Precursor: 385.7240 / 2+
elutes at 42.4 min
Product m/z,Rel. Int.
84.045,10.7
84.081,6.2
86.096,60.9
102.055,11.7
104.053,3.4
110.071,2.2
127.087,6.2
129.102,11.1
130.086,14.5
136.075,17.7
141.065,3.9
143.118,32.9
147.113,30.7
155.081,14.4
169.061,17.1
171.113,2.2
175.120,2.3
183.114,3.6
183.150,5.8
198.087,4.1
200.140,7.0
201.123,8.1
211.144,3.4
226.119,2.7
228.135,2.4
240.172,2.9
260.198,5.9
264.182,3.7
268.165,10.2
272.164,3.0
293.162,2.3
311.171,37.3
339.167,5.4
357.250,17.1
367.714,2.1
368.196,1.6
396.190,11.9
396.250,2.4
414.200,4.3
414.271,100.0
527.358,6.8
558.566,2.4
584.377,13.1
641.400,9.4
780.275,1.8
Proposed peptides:
1) EGGIGPLK - near certain, 99%
Modified residues: none
Monoisotopic mass: 769.4334 Da
Intensity explained: 79%
Backbone bonds with an ion: 7 of 7
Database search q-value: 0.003
From protein: thioredoxin-dependent peroxiredoxin (RvY_05376-1, A0A1D1UUS9)
Order taken from the database: none
Explained peaks:
84.045	immonium E-18
84.081	immonium K-17
86.096	immonium L/I
102.055	a1
127.087	internal-GP-28
129.102	y1-18
130.086	y1-17
143.118	internal-GI-28
147.113	y1
155.081	internal-GP
169.061	b2-18
171.113	internal-GI
183.150	internal-PL-28
211.144	internal-PL
228.135	internal-GGI
260.198	y2
264.182	y5(2+)
268.165	internal-IGP
339.167	b4-18
357.250	y3
396.190	b5-18
414.200	b5
414.271	y4
527.358	y5
584.377	y6
641.400	y7

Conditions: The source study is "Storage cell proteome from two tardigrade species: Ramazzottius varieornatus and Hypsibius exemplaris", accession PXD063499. Species listed for the study: Ramazzottius varieornatus and Hypsibius exemplaris. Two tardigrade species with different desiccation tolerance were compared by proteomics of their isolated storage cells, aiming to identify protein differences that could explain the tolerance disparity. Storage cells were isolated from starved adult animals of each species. Recorded for this sample: material: storage cells; treatment: starved 48 h. Proteolytic enzyme: trypsin. Tandem mass spectra were obtained on Orbitrap Exploris 480 by means of HCD fragmentation.